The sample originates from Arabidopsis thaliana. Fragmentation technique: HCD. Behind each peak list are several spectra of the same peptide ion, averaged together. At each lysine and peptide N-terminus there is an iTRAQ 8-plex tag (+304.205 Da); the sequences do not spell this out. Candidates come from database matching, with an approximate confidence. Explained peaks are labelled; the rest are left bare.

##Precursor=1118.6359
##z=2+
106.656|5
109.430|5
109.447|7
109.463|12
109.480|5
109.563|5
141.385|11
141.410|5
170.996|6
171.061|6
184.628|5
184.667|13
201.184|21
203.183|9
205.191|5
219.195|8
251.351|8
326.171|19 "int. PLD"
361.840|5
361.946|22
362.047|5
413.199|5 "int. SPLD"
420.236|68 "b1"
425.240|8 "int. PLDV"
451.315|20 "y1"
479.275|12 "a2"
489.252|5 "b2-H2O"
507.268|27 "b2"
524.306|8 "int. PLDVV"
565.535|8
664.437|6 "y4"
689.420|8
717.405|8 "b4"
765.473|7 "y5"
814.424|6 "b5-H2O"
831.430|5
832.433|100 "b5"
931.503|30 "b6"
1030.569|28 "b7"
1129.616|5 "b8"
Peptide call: DSPLDVVVINDTGGVK
Match probability: 99%
PTMs: only the fixed ones
Molecular formula: C84[13C]14H166N24[15N]2O32
Explained intensity: 66%
From protein: Glyceraldehyde-3-phosphate dehydrogenase GAPA2, chloroplastic (GAPA2, Q9LPW0)
Protein positions: 88-103
Protein's organism: Arabidopsis thaliana
Residues whose order the peaks leave open: P3-L4, I9-D11, G13-V15